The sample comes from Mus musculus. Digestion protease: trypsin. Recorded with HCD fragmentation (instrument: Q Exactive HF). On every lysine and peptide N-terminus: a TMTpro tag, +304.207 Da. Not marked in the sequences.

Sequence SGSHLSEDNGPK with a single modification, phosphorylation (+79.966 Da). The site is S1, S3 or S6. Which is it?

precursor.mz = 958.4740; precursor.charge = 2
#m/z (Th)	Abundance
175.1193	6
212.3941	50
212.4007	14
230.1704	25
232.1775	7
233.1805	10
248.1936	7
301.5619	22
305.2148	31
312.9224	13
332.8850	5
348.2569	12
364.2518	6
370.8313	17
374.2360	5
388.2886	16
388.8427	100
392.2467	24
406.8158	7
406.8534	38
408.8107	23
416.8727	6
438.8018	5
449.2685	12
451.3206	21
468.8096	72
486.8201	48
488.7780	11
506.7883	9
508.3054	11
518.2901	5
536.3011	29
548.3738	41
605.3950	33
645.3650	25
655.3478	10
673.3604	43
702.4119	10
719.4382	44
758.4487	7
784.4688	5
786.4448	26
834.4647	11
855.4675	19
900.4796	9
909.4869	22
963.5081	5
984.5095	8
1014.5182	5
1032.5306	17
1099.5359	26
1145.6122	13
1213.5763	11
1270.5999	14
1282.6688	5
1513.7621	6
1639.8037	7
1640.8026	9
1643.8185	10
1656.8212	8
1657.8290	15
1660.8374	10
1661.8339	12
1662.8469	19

The modification resides on S6; written in full, SGSHLS[Phospho]EDNGPK. Ion evidence (b3+ at 536.3011, b4+ at 673.3604 and b5+ at 786.4448) fits S6, not S3. b3+ at 536.3011, b4+ at 673.3604 and b5+ at 786.4448 will fit S6 but will not fit S1.

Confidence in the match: secure
Peak annotations:
305.2148: cleaved tag
364.2518: a1+
392.2467: b1+
449.2685: b2+
451.3206: y1+
508.3054: a3+
518.2901: b3-H2O+
536.3011: b3+
548.3738: y2+
605.3950: y3+
645.3650: a4+
655.3478: b4-H2O+
673.3604: b4+
702.4119: y4-NH3+
719.4382: y4+
758.4487: a5+
786.4448: b5+
834.4647: y5+
855.4675: b6-H3PO4+
909.4869: prec-H3PO4++
963.5081: y6+
984.5095: b7-H3PO4+
1032.5306: y7-H3PO4+
1099.5359: b8-H3PO4+
1145.6122: y8-H3PO4+
1213.5763: b9-H3PO4+
1270.5999: b10-H3PO4+
1282.6688: y9-H3PO4+